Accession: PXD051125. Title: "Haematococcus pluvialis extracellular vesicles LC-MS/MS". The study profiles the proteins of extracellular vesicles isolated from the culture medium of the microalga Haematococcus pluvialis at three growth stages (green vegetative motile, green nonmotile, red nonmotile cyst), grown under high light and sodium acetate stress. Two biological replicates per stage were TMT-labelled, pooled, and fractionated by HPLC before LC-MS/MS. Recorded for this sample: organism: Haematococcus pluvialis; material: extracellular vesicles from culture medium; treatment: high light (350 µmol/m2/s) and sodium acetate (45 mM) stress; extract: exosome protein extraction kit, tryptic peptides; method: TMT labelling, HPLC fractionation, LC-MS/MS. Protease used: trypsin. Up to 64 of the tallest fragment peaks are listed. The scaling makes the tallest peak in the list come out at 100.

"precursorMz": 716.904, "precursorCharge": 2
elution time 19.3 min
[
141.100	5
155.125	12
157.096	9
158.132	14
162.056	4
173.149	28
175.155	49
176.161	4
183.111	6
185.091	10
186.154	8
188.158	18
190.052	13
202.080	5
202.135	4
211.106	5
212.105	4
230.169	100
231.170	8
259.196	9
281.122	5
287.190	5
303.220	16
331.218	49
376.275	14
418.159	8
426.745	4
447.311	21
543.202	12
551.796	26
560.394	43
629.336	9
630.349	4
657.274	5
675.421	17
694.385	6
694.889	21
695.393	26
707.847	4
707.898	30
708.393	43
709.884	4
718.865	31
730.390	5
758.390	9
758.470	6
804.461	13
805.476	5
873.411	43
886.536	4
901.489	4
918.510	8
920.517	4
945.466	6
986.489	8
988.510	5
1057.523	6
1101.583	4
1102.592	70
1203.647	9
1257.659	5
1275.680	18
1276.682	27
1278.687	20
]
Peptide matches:
- (tmt)-TPSNEDIAK(tmt), 0.99
Molecular formula: C56[13C]8H107N13[15N]2O21; Theoretical neutral mass: 1431.7975 Da; Intensity explained: 58%; Cleavages seen: 7 of 8; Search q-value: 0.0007; Residues the ladder does not order: P2-S3
Peaks accounted for: 376.275 -> y1 | 447.311 -> y2 | 560.394 -> y3 | 675.421 -> y4 | 804.461 -> y5 | 918.510 -> y6 | 1102.592 -> y8 | 551.796 -> y8++ | 331.218 -> b1 | 629.336 -> b4 | 758.390 -> b5 | 873.411 -> b6 | 986.489 -> b7 | 1057.523 -> b8 | 901.489 -> y6-NH3 | 988.510 -> y7-NH3 | 303.220 -> a1 | 730.390 -> a5 | 707.898 -> precursor-H2O++ | 708.393 -> precursor-NH3++ | 157.096 -> int. PS-CO | 185.091 -> int. PS | 202.080 -> int. SN | 543.202 -> int. PSNED | 230.169 -> tag ion | 231.170 -> tag ion 13C